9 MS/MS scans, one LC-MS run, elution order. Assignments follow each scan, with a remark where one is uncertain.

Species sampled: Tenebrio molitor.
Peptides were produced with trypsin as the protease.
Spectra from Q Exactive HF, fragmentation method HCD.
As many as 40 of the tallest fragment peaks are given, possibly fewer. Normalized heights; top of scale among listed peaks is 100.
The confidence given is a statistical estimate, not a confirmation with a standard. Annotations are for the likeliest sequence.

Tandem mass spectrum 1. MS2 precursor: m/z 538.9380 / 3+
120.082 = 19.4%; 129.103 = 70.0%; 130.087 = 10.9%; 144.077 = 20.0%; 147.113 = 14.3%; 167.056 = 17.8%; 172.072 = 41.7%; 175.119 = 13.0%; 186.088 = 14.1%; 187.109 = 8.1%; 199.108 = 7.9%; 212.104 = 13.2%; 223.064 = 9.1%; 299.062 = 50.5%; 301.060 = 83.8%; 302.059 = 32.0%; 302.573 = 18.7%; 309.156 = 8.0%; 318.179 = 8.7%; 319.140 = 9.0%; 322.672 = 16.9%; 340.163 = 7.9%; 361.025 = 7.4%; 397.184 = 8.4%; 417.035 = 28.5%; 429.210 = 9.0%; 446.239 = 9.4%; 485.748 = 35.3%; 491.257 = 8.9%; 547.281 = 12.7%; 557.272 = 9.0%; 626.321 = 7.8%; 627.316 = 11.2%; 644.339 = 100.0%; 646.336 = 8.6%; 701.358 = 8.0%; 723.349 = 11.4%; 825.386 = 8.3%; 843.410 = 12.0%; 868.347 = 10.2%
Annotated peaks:
644.34 y6
129.10 y1-H2O
172.07 b2
144.08 a2
120.08 Imm-F
322.67 y6++
147.11 y1
547.28 y5
843.41 b8
627.32 y6-NH3
130.09 y1-NH3
446.24 y4
429.21 y4-NH3
319.14 b3
318.18 y3
397.18 internal PNQG
340.16 internal PNQ
626.32 y6-H2O
Suggested sequence: (+57.02)-GGFKPNQGQPTQGNK (confidence 75%); else other (confidence 25%)

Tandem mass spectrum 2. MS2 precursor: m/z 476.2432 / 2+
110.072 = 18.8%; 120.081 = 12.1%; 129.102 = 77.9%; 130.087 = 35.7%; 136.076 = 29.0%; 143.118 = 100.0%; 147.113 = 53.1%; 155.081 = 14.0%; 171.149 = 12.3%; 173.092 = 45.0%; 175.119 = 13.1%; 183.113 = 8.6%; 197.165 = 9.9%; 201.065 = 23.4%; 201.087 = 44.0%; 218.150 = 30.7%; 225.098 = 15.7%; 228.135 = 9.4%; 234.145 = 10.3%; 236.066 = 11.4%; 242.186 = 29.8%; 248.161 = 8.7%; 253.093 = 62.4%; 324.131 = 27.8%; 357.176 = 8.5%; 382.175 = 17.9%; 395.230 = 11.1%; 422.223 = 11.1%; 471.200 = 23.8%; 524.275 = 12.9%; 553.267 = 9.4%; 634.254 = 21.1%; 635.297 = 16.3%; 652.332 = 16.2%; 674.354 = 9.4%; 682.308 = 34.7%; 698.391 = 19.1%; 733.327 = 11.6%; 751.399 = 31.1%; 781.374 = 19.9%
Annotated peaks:
129.10 y1-H2O
253.09 b2
147.11 y1
130.09 y1-NH3
218.15 y2
136.08 Imm-Y
324.13 b3
471.20 b4
698.39 y6
110.07 Imm-H
382.18 internal AFY
225.10 a2
120.08 Imm-F
733.33 b6
Suggested sequence: DHAFYVAK with an M+1 precursor (confidence 99%)
Monoisotopic mass: 949.4658 Da; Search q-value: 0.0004

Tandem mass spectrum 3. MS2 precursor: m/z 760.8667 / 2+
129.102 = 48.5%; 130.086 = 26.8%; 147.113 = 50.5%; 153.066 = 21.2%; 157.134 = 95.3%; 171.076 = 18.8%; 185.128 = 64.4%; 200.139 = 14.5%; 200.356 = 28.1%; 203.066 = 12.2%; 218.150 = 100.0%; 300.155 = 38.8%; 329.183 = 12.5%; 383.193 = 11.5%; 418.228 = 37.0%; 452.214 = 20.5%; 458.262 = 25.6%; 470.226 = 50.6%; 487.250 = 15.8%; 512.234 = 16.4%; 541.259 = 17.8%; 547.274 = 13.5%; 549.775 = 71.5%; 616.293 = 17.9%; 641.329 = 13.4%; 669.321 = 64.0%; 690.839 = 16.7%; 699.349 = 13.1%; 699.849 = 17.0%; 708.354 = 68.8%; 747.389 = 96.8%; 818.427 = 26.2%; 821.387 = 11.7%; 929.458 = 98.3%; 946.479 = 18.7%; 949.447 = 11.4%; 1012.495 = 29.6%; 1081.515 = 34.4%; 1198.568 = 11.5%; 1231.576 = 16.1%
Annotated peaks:
147.11 y1
129.10 y1-H2O
130.09 y1-NH3
Suggested sequence: AC(+57.02)QEQSNVNAASLK with an M+1 precursor (confidence 50%); else other (confidence 50%)

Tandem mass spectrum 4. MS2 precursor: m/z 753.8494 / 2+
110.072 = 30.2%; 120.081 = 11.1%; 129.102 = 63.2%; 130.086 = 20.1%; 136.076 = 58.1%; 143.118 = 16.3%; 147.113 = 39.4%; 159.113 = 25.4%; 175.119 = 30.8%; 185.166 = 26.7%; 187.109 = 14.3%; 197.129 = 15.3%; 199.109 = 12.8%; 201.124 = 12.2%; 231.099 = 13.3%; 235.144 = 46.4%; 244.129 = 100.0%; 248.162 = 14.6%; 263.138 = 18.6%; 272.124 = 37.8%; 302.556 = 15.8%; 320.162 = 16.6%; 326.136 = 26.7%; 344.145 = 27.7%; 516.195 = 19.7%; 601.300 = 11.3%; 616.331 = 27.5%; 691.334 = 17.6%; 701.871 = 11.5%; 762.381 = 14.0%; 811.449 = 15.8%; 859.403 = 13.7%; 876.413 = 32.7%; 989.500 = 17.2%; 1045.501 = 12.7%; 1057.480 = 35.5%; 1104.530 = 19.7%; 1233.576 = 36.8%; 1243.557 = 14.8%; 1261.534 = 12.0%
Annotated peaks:
129.10 y1-H2O
136.08 Imm-Y
235.14 a2
147.11 y1
1057.48 y9
130.09 y1-NH3
263.14 b2
320.16 b3
1243.56 y11
201.12 y2-NH3
601.30 y5
Suggested sequence: VYGEPTEEGYYAK with an M+1 precursor (confidence 70%); else other (confidence 30%)

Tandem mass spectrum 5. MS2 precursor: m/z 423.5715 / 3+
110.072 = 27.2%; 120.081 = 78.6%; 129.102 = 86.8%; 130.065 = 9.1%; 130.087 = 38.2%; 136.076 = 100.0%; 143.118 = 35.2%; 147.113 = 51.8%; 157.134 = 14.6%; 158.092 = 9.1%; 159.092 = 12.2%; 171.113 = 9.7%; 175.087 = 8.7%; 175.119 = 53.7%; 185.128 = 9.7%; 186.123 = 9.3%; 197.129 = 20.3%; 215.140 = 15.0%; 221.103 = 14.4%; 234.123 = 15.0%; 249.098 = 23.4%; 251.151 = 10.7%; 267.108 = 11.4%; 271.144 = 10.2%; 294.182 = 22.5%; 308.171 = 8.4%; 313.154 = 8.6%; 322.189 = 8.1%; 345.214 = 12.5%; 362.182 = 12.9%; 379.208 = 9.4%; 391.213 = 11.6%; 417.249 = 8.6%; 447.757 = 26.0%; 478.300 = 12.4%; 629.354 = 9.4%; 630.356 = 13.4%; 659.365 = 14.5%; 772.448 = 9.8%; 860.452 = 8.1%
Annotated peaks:
129.10 y1-H2O
120.08 Imm-F
147.11 y1
130.09 y1-NH3
110.07 Imm-H
447.76 y7++
234.12 a2
345.21 y3
391.21 y6++
Suggested sequence: NFIIH(+57.02)IEPTK (confidence 25%); else NFIIHIE(+57.02)PTK (confidence 10%); else other (confidence 65%)
Positional isomers that this scan does not fully resolve.

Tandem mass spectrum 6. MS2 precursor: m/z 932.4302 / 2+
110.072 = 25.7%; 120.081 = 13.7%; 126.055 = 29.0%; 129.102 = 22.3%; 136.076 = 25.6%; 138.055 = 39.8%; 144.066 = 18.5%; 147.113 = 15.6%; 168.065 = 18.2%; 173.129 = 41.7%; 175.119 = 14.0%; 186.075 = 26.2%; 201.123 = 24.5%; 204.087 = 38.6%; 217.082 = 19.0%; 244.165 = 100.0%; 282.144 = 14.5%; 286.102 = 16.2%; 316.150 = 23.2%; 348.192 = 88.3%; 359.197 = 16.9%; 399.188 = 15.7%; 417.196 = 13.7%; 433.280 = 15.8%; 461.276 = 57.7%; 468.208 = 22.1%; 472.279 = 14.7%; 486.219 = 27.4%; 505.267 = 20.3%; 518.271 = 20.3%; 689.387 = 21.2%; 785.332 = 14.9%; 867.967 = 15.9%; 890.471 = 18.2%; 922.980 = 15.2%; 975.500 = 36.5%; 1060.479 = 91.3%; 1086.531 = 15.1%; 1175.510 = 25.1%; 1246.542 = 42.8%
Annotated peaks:
1060.48 y9
1246.54 y11
173.13 a2
486.22 b5-H2O
1175.51 y10
201.12 b2
316.15 b3
129.10 y1-H2O
399.19 b4-H2O
147.11 y1
417.20 b4
Suggested sequence: SIDTSIADPENETVDEK with an M+1 precursor (confidence 90%)
Monoisotopic mass: 1861.8429 Da; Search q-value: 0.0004

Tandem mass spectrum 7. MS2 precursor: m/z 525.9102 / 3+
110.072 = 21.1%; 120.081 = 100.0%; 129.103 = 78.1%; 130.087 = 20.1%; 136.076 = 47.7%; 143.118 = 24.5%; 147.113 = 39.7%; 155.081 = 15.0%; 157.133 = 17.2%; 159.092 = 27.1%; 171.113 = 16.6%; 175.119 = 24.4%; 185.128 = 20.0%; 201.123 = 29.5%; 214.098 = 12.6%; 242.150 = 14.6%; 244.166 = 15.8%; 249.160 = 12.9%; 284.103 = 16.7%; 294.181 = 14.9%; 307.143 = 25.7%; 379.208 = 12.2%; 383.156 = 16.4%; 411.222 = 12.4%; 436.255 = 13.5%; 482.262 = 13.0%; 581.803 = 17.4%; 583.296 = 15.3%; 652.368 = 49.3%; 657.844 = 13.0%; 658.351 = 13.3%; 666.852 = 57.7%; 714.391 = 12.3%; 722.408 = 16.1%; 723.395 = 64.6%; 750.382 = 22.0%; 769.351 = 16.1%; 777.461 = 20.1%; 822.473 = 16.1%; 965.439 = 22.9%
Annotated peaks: no ion series assigned
Suggested sequence: no reliable match

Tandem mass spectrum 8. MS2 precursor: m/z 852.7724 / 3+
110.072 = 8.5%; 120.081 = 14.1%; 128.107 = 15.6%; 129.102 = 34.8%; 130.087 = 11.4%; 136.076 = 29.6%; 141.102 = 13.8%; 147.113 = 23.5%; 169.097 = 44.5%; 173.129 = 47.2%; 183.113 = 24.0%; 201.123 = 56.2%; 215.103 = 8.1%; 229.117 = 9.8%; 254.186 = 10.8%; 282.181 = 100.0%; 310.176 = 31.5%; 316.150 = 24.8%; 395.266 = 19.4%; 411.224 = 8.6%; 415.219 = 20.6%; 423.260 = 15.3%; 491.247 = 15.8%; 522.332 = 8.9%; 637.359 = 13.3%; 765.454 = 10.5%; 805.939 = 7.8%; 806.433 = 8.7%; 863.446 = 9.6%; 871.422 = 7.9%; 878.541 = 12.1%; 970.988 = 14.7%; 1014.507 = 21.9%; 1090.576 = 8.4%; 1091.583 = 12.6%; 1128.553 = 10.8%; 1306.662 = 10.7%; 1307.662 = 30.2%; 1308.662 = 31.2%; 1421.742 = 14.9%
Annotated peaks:
282.18 b3-H2O
201.12 b2
173.13 a2
129.10 y1-H2O
310.18 y2
136.08 Imm-Y
316.15 internal TVD
183.11 b2-H2O
147.11 y1
1014.51 y17++
415.22 b4
491.25 internal DVLY
423.26 y3
970.99 y16++
637.36 y5
878.54 y7
130.09 y1-NH3
1128.55 y19++
765.45 y6
229.12 internal DL
863.45 y14++
522.33 y4
215.10 internal VD
805.94 y13++
Suggested sequence: VTVDLSSQDYNNNQVLKDVLYK with an M+1 precursor (confidence 99%)
Monoisotopic mass: 2554.2915 Da; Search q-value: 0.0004

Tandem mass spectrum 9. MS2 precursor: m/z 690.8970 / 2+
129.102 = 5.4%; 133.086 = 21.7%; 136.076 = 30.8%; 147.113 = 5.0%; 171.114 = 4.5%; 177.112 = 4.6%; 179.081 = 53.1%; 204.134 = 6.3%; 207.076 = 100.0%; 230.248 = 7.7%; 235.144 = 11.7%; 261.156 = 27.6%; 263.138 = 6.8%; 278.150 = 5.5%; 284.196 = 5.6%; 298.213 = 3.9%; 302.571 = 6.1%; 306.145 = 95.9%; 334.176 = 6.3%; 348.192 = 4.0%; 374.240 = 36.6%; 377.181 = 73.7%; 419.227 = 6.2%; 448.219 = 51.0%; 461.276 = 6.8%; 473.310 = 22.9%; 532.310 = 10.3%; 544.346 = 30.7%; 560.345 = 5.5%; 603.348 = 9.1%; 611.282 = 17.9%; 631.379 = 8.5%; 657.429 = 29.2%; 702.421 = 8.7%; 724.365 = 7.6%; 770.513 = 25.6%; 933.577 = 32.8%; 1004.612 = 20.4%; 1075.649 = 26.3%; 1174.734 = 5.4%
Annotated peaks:
207.08 b1
306.15 b2
377.18 b3
179.08 a1
448.22 b4
374.24 y4
933.58 y9
136.08 Imm-Y
544.35 y6
657.43 y7
261.16 y3
1075.65 y11
770.51 y8
473.31 y5
1004.61 y10
611.28 b5
724.37 b6
461.28 internal AYLL
204.13 y2
419.23 internal AAYL
284.20 internal LAV
278.15 a2
129.10 y1-H2O
147.11 y1
171.11 internal VA
348.19 internal AYL
298.21 internal LLA
Suggested sequence: (+43.01)-YVAAYLLAVLGGK (confidence 90%)
Monoisotopic mass: 1379.7813 Da; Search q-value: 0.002